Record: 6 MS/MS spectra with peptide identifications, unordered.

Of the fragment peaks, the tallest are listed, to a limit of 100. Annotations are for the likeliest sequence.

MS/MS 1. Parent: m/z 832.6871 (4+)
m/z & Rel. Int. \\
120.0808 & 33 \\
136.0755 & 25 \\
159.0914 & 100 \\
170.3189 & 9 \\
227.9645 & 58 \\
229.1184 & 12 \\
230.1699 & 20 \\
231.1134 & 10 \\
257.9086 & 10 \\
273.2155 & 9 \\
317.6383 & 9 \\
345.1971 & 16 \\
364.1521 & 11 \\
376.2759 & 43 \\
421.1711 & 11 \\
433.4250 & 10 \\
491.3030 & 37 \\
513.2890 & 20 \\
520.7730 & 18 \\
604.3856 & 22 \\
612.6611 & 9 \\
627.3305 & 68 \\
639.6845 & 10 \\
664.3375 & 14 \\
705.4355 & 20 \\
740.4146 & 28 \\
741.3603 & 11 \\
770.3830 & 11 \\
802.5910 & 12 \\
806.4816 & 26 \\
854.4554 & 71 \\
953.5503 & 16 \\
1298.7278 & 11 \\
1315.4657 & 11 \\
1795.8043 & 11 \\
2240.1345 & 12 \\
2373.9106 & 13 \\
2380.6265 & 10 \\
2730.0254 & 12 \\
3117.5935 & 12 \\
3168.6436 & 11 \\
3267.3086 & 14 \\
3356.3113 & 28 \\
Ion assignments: {"120.0808": "Imm-F", "136.0755": "Imm-Y", "159.0914": "Imm-W", "229.1184": "int VE", "230.1699": "intact tag", "345.1971": "b1", "364.1521": "int AEY", "376.2759": "y1", "421.1711": "int GAEY", "491.3030": "y2", "513.2890": "b3", "604.3856": "y3", "627.3305": "b4", "705.4355": "y4", "740.4146": "b5", "806.4816": "y5", "854.4554": "b6", "953.5503": "y6"}
Likeliest peptide: (+229.16)-DPANINWASAGAEYIVESTGVFTTIDK(+229.16)
ID confidence: 90%
Error: +3.5 ppm; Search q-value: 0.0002; From protein: Glyceraldehyde-3-phosphate dehydrogenase 2 (Gapdh2, P07487); Position in protein: 78-104

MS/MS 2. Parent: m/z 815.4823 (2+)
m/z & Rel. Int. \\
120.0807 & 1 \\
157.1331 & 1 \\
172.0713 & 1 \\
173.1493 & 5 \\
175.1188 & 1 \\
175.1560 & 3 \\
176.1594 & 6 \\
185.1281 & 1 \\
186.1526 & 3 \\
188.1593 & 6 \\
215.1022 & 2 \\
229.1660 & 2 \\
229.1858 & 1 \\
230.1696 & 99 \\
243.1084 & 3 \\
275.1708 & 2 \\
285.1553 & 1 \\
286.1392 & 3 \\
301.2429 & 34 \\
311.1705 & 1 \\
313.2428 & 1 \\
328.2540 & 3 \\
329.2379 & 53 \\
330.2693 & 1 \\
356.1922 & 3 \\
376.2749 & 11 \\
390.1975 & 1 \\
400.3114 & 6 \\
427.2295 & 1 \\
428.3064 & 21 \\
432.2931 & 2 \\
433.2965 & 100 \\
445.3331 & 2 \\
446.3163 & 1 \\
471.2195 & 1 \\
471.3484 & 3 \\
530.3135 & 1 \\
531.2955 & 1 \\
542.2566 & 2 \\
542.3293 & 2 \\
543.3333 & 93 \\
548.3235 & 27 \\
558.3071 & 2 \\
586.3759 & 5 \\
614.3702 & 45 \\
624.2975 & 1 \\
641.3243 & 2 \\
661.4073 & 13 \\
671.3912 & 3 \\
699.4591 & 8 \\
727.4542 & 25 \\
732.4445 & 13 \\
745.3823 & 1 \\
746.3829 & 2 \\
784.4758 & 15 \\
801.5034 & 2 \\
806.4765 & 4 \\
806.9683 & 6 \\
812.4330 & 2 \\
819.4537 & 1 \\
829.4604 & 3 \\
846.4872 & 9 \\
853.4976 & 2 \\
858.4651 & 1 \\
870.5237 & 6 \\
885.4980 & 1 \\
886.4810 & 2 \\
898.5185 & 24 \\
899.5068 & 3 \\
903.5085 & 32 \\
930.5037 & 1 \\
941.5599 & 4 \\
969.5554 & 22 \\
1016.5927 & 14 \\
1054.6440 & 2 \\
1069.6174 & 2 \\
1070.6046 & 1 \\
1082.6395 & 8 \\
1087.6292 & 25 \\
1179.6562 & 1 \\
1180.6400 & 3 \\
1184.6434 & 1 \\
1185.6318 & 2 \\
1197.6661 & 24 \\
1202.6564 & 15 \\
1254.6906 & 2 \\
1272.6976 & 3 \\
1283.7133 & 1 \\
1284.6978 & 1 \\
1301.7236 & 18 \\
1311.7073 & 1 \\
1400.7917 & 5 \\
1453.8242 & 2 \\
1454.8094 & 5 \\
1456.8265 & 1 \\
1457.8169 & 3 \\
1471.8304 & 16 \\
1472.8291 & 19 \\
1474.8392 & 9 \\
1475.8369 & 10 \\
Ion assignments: {"157.1331": "int AL-CO", "172.0713": "int GN", "185.1281": "int AL", "215.1022": "int VD", "230.1696": "intact tag", "243.1084": "int GNA", "285.1553": "int LGN", "286.1392": "int VDA", "301.2429": "a1", "329.2379": "b1", "356.1922": "int ALGN", "376.2749": "y1", "400.3114": "a2", "428.3064": "b2", "433.2965": "y2", "530.3135": "y3-H2O", "531.2955": "y3-NH3", "543.3333": "b3", "548.3235": "y3", "586.3759": "a4", "614.3702": "b4", "661.4073": "y4", "699.4591": "a5", "727.4542": "b5", "732.4445": "y5", "784.4758": "b6", "806.4765": "parent-H2O^2+", "806.9683": "parent-NH3^2+", "829.4604": "y6-NH3", "846.4872": "y6", "870.5237": "a7", "885.4980": "y7-H2O", "886.4810": "y7-NH3", "898.5185": "b7", "903.5085": "y7", "941.5599": "a8", "969.5554": "b8", "1016.5927": "y8", "1054.6440": "a9", "1069.6174": "y9-H2O", "1070.6046": "y9-NH3", "1082.6395": "b9", "1087.6292": "y9", "1179.6562": "b10-H2O", "1180.6400": "b10-NH3", "1184.6434": "y10-H2O", "1185.6318": "y10-NH3", "1197.6661": "b10", "1202.6564": "y10", "1254.6906": "b11", "1283.7133": "y11-H2O", "1284.6978": "y11-NH3", "1301.7236": "y11"}
Likeliest peptide: (+229.16)-VVDALGNAIDGK(+229.16)
ID confidence: 99%
Error: -0.2 ppm; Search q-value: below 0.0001; From protein: ATP synthase subunit alpha, mitochondrial (blw, P35381); Position in protein: 149-160

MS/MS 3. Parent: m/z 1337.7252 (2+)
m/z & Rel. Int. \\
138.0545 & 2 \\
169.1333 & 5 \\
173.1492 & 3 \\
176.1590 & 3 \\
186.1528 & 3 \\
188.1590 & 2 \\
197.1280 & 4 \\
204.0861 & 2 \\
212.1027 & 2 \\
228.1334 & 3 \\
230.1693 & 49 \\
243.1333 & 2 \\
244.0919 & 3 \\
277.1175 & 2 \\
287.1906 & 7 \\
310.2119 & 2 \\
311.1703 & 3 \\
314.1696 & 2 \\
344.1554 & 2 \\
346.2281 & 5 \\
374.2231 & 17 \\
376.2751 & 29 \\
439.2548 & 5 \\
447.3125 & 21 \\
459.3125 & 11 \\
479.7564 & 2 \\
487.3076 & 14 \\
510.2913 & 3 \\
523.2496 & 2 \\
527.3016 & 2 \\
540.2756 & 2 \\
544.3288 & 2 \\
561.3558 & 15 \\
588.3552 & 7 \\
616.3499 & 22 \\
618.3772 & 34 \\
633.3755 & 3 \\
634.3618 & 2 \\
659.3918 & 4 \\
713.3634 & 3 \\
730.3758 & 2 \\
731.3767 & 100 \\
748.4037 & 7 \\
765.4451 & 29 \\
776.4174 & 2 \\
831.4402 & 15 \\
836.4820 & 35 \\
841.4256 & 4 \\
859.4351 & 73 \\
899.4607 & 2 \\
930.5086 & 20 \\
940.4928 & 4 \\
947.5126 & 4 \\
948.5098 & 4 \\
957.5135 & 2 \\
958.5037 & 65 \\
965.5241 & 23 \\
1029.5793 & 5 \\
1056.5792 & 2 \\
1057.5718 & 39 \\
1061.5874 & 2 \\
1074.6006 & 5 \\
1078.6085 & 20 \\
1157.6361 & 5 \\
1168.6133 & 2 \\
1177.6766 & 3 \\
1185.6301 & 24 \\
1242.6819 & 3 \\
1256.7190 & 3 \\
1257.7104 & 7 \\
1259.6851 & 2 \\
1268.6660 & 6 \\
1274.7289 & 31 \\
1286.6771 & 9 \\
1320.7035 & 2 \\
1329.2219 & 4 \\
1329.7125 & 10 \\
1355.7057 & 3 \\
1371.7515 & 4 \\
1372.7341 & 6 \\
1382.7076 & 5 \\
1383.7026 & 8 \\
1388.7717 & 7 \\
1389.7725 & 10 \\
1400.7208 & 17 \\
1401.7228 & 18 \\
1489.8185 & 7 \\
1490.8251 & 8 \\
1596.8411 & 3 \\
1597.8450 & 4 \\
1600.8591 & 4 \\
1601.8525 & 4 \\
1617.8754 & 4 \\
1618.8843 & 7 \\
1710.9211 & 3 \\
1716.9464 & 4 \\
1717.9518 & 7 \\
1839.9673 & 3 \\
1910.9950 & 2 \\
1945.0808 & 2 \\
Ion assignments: {"169.1333": "int PV-CO", "197.1280": "int PV", "212.1027": "int NP", "228.1334": "int QV", "230.1693": "intact tag", "243.1333": "int LE", "244.0919": "int DQ", "287.1906": "b1", "310.2119": "int PVL", "311.1703": "int NPV", "314.1696": "int LEA", "344.1554": "int QTN", "346.2281": "a2", "374.2231": "b2", "376.2751": "y1", "439.2548": "int PVLE", "447.3125": "y2", "459.3125": "a3", "487.3076": "b3", "510.2913": "int PVLEA", "544.3288": "y3-NH3", "561.3558": "y3", "588.3552": "a4", "616.3499": "b4", "618.3772": "y4", "713.3634": "b5-H2O", "731.3767": "b5", "765.4451": "y5", "831.4402": "a6", "836.4820": "y6", "841.4256": "b6-H2O", "859.4351": "b6", "930.5086": "a7", "940.4928": "b7-H2O", "947.5126": "y7-H2O", "948.5098": "y7-H2O M+1", "958.5037": "b7", "965.5241": "y7", "1029.5793": "a8", "1057.5718": "b8", "1061.5874": "y8-NH3", "1078.6085": "y8", "1157.6361": "a9", "1168.6133": "b9-NH3", "1177.6766": "y9", "1185.6301": "b9", "1256.7190": "y10-H2O", "1257.7104": "y10-NH3", "1268.6660": "b10-H2O", "1274.7289": "y10", "1286.6771": "b10", "1329.2219": "parent-NH3^2+", "1329.7125": "parent-NH3^2+ M+1", "1371.7515": "y11-NH3", "1372.7341": "a11", "1382.7076": "b11-H2O", "1383.7026": "b11-NH3", "1388.7717": "y11", "1389.7725": "y11 M+1", "1400.7208": "b11", "1401.7228": "b11 M+1", "1489.8185": "y12", "1490.8251": "y12 M+1", "1596.8411": "b13", "1597.8450": "b13 M+1", "1600.8591": "y13-NH3", "1601.8525": "y13-NH3 M+1", "1617.8754": "y13", "1618.8843": "y13 M+1", "1716.9464": "y14", "1717.9518": "y14 M+1"}
Likeliest peptide: (+229.16)-GSLEDQVVQTNPVLEAFGNAK(+229.16)
ID confidence: 99%
Error: -0.8 ppm; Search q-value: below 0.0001

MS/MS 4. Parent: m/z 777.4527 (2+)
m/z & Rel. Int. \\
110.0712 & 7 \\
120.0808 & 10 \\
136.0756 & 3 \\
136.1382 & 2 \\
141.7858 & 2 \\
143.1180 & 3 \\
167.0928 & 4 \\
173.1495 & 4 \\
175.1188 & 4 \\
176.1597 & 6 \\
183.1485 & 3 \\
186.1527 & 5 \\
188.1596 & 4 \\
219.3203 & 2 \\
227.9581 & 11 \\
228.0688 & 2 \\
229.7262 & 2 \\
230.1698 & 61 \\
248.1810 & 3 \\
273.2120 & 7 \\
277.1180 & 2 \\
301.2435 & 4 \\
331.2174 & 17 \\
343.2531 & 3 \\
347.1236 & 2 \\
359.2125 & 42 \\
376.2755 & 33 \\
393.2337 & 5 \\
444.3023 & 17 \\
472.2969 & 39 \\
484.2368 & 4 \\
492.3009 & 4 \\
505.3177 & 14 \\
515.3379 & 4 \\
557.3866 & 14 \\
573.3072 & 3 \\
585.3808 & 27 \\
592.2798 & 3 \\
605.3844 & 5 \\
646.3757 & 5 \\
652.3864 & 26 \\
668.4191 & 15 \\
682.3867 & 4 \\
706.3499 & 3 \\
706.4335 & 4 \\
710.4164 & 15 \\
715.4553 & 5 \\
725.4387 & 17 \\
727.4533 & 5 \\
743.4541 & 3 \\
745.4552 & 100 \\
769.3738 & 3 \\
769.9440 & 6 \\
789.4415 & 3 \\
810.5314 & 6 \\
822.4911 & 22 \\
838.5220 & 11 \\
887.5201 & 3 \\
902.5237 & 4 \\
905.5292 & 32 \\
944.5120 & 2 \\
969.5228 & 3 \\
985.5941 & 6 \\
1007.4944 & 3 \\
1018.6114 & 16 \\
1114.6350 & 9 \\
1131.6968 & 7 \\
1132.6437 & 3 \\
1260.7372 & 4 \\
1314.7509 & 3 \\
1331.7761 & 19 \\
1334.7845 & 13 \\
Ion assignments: {"120.0808": "Imm-F", "230.1698": "intact tag", "331.2174": "a1", "359.2125": "b1", "376.2755": "y1", "444.3023": "a2", "472.2969": "b2", "505.3177": "y2", "557.3866": "a3", "585.3808": "b3", "652.3864": "y3", "668.4191": "b4-CH4SO", "725.4387": "b5-CH4SO", "745.4552": "parent-CH4SO^2+", "789.4415": "b5", "822.4911": "y5", "838.5220": "b6-CH4SO", "902.5237": "b6", "905.5292": "y6-CH4SO", "969.5228": "y6", "985.5941": "b7-CH4SO", "1018.6114": "y7-CH4SO", "1114.6350": "b8-CH4SO", "1131.6968": "y8-CH4SO"}
Likeliest peptide: (+229.16)-ELLM(+15.99)GIFEK(+229.16)
ID confidence: 99%
Error: -2.1 ppm; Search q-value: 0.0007; From protein: ATP-dependent RNA helicase me31b (me31B, P23128); Position in protein: 68-76

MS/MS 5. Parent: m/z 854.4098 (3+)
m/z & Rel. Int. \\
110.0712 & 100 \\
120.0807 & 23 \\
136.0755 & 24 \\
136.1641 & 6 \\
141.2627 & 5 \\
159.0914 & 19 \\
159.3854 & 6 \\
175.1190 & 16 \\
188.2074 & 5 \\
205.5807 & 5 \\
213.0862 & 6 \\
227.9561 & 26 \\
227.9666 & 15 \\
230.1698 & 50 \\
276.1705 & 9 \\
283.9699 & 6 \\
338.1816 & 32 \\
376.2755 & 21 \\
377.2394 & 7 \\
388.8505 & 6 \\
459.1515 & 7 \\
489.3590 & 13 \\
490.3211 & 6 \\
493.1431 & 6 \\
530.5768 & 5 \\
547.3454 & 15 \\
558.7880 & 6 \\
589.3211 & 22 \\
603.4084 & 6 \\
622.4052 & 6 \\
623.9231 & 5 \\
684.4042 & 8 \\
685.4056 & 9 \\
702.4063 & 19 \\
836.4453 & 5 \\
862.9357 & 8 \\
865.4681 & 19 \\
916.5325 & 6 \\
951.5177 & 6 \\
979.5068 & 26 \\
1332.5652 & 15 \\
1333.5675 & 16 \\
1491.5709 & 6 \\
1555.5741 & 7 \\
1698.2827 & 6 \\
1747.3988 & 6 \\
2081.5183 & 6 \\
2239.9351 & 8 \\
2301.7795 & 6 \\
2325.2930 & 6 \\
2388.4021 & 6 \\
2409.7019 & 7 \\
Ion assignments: {"110.0712": "Imm-H", "136.0755": "Imm-Y", "175.1190": "y1", "213.0862": "int PD", "230.1698": "intact tag", "338.1816": "y2", "558.7880": "b7^2+", "589.3211": "b3", "702.4063": "b4", "865.4681": "b5", "951.5177": "a6", "979.5068": "b6", "1332.5652": "y12", "1333.5675": "y12 M+1"}
Likeliest peptide: (+229.16)-VEMIYNHIGMVYSGMGPDYR
ID confidence: 90%
Error: -1.6 ppm; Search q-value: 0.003; From protein: Proteasome subunit alpha type-2 (Prosalpha2, P40301); Position in protein: 65-84

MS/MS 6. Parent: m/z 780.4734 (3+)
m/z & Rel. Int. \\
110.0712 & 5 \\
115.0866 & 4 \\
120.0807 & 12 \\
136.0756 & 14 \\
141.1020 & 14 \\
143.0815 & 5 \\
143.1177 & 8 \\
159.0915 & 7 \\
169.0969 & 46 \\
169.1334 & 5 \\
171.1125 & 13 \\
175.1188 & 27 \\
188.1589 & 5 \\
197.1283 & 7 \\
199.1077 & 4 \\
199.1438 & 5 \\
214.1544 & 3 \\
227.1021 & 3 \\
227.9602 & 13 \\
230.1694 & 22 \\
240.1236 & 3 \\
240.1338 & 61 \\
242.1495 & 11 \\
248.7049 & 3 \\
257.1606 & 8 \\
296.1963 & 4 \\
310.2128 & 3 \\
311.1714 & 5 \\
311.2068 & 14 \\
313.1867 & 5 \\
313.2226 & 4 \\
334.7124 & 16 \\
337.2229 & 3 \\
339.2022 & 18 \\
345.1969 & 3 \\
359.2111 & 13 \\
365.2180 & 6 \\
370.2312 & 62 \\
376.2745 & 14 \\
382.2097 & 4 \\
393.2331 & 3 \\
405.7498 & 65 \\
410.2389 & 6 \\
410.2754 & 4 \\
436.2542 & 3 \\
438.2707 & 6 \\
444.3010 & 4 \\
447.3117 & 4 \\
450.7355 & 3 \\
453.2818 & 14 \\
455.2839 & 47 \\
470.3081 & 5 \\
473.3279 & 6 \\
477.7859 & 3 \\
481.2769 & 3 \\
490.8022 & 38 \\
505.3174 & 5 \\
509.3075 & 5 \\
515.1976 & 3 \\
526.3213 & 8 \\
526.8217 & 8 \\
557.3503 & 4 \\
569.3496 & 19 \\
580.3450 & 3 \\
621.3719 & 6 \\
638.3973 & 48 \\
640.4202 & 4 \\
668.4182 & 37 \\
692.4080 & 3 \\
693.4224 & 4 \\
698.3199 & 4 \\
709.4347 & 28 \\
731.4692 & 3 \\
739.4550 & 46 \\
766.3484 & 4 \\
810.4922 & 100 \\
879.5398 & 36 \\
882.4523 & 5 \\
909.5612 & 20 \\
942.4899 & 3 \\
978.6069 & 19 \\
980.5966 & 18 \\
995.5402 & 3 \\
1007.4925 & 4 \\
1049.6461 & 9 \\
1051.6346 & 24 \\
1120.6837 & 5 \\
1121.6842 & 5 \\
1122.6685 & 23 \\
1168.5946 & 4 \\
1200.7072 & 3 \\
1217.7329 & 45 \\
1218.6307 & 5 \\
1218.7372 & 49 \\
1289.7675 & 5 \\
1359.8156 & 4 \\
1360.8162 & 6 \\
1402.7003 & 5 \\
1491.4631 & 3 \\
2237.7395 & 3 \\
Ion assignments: {"115.0866": "int AA-CO", "141.1020": "int AP-CO", "143.0815": "int AA", "143.1177": "int VA-CO", "169.0969": "int AP", "169.1334": "int PV-CO", "171.1125": "int VA", "175.1188": "y1", "197.1283": "int PV", "199.1438": "int VV", "230.1694": "intact tag", "240.1338": "int AAP", "242.1495": "int VAA", "257.1606": "y2-NH3", "296.1963": "int PVV", "310.2128": "int PLV", "311.1714": "int AAAP", "313.1867": "int AAVA", "339.2022": "int PAAV", "359.2111": "b1", "365.2180": "int PAPV", "438.2707": "int PAAVV", "453.2818": "y4-NH3", "470.3081": "y4", "509.3075": "int PAAVVA", "569.3496": "b3", "621.3719": "y6-NH3", "638.3973": "y6", "640.4202": "a4", "668.4182": "b4", "692.4080": "y7-NH3", "709.4347": "y7", "739.4550": "b5", "810.4922": "b6", "879.5398": "y9", "909.5612": "b7", "978.6069": "y10", "980.5966": "b8", "1049.6461": "y11", "1051.6346": "b9", "1120.6837": "y12", "1121.6842": "y12 M+1", "1122.6685": "b10", "1200.7072": "y13-NH3", "1217.7329": "y13", "1218.7372": "y13 M+1", "1359.8156": "y15", "1360.8162": "y15 M+1"}
Likeliest peptide: (+229.16)-EPLVAAVAAAPAAVVAAPAPVVR
ID confidence: 99%
Error: +1.9 ppm; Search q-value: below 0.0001; From protein: RE04513p (Ccp84Ag, Q8MRD2); Position in protein: 116-138

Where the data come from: The origin of the sample is Drosophila melanogaster. Experimental condition: material: embryos; time: 18-24 h after egg laying; extract: anti-HA immunoprecipitation; mixed conditions: BRWD3-HA IP and Oregon-R control IP, 3 replicates each. Proteins were subjected to digestion with trypsin. Instrument: Orbitrap Fusion (fragmentation by HCD).